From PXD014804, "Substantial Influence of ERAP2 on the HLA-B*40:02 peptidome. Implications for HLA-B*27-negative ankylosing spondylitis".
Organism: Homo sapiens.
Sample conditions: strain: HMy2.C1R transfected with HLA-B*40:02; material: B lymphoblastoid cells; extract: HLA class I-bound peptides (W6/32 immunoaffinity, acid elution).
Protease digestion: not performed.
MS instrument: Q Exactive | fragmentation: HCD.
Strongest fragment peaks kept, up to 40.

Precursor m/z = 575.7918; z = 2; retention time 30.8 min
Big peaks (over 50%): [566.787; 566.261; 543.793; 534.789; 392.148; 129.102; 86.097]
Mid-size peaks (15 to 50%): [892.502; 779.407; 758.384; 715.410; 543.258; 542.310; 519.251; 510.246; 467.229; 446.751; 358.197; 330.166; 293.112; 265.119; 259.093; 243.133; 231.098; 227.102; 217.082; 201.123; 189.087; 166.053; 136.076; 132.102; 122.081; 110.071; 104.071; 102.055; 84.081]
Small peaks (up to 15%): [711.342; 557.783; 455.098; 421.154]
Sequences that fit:
1. EEISKM(+15.99)REL (90%)
Modifications: oxidation on M6; Elemental formula: C47H83N13O18S; Calculated mass: 1149.5700 Da; Error: -0.8 ppm; Matched intensity: 42%; Backbone bonds with an ion: 3 of 8; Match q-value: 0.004; Source protein: Stress-70 protein, mitochondrial (HSPA9, P38646); Protein positions: 613-621
Matched peaks: {"y1": 132.102, "y6": 779.407, "y7": 892.502, "y7(2+)": 446.751, "b2": 259.093, "b8(2+)": 510.246, "y2-H2O": 243.133, "y6-CH4SO": 715.410, "a1": 102.055, "a2": 231.098, "precursor-CH4SO(2+)": 543.793, "precursor-H2O(2+)": 566.787, "internal EIS": 330.166, "imm(K-NH3)": 84.081, "imm(L/I)": 86.097}